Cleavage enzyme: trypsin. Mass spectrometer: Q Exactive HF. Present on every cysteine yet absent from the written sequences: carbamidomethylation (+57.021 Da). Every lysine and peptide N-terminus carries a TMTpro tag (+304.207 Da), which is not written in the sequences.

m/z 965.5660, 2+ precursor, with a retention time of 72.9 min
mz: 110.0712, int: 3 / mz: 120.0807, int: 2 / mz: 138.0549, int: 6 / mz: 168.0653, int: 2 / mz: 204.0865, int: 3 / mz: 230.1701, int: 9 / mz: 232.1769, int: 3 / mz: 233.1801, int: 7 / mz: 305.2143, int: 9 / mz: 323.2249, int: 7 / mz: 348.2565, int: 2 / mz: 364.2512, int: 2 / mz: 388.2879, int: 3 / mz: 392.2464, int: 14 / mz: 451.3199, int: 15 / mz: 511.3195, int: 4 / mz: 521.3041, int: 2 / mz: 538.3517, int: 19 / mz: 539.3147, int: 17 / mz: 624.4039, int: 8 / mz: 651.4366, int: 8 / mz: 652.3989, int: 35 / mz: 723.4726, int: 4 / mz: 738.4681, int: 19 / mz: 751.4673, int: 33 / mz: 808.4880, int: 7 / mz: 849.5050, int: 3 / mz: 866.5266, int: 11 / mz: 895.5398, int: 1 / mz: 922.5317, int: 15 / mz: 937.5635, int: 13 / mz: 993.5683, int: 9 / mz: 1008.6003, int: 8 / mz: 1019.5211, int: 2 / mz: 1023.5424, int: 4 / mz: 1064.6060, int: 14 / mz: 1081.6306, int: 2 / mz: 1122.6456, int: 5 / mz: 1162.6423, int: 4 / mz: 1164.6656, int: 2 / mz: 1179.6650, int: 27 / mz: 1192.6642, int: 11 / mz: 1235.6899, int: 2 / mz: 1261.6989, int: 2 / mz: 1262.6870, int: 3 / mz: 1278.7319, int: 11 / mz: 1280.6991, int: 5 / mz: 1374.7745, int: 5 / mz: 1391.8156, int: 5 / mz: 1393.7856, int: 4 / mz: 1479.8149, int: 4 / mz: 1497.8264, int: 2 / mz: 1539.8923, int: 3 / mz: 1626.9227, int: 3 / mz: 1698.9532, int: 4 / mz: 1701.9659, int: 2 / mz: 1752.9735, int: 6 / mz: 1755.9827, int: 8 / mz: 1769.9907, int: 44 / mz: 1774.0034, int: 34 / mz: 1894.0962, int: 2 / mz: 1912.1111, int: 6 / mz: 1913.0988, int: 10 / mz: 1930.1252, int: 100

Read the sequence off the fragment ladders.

The 2+ precursor at m/z 965.5660 corresponds to a neutral mass of 1929.117 Da.

y ladder, starting at 19.018 for water plus a proton, read from the C-terminus:
y1 451.3199: +432.3021 = K(+304.21)
y2 538.3517: +87.0318 = S
y3 651.4366: +113.0849 = L/I
y4 738.4681: +87.0315 = S
y5 866.5266: +128.0585 = Q
y6 937.5635: +71.0369 = A
y7 1008.6003: +71.0368 = A
y8 1122.6456: +114.0453 = N
y9 1179.6650: +57.0194 = G
y10 1278.7319: +99.0669 = V
y11 1391.8156: +113.0837 = L/I
Beyond the last y ion, up to the whole peptide (MH+): 538.31 = tentatively A + Y, or F + S, or H + P, after taking off the terminal +304.21, order unknown

Series: b; read from: N-terminus; start: a proton (1.007):
b1 392.2464: +391.2391 = S with the terminal +304.21
b2 539.3147: +147.0683 = F
b3 652.3989: +113.0842 = L/I
b4 751.4673: +99.0684 = V
b5 808.4880: +57.0207 = G
b6 922.5317: +114.0437 = N
b7 993.5683: +71.0366 = A
b8 1064.6060: +71.0377 = A
b9 1192.6642: +128.0582 = Q
b(n) 1479.8149: +287.1507 = tentatively M + R, order unknown
The last b ion falls 432.30 short of MH+ minus water, which corresponds to K(+304.21)

For the matched peptide, SFLVGNAAQSLSK, the calculated mass is 1929.118 Da. The ladders do not distinguish L from I.

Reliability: secure
Fragment matches:
precursor 1930.1252
b3 652.3989
b4 751.4673
y9 1179.6650
y2 538.3517
y4 738.4681
b2 539.3147
y1 451.3199
b6 922.5317
b1 392.2464
b8 1064.6060
y6 937.5635
y10 1278.7319
b9 1192.6642
y5 866.5266
intact tag 305.2143
b7 993.5683
y3 651.4366
a3 624.4039
y7 1008.6003
b5 808.4880
y11 1391.8156
y8 1122.6456
b11-H2O 1374.7745
a4 723.4726
a2 511.3195
y9-NH3 1162.6423
b12 1479.8149
y5-NH3 849.5050
b2-H2O 521.3041
a9 1164.6656
a1 364.2512
immonium F 120.0807